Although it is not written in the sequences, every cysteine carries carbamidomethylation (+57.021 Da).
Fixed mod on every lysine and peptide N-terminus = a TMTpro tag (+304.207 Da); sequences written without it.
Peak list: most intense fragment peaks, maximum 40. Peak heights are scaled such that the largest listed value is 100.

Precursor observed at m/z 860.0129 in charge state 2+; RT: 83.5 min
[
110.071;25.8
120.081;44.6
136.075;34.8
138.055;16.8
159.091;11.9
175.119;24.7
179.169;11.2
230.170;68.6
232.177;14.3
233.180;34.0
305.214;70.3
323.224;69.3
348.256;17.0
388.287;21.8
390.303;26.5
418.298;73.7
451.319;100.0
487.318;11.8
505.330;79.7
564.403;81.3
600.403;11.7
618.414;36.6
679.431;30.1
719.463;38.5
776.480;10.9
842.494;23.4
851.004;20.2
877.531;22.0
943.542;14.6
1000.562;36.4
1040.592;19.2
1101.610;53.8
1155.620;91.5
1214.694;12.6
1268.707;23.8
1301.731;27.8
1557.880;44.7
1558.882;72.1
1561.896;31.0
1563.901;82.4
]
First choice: LSITGTYDLK (99%)
Modified residues: only the fixed ones
Calculated monoisotopic mass: 1718.0111 Da
Precursor error: +0.1 ppm
Matched intensity: 62%
Bonds covered: 9 of 9
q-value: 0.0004
Observed mass: 1718.011 Da
Matched peaks: 136.075 -> imm. Y; 305.214 -> whole tag; 390.303 -> a1+; 418.298 -> b1+; 451.319 -> y1+; 487.318 -> b2-H2O+; 505.330 -> b2+; 564.403 -> y2+; 600.403 -> b3-H2O+; 618.414 -> b3+; 679.431 -> y3+; 719.463 -> b4+; 776.480 -> b5+; 842.494 -> y4+; 851.004 -> prec-H2O++; 877.531 -> b6+; 943.542 -> y5+; 1000.562 -> y6+; 1040.592 -> b7+; 1101.610 -> y7+; 1155.620 -> b8+; 1214.694 -> y8+; 1268.707 -> b9+; 1301.731 -> y9+

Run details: The sample is from Homo sapiens. Proteolysis: trypsin. Instrument: Orbitrap Exploris 480, HCD.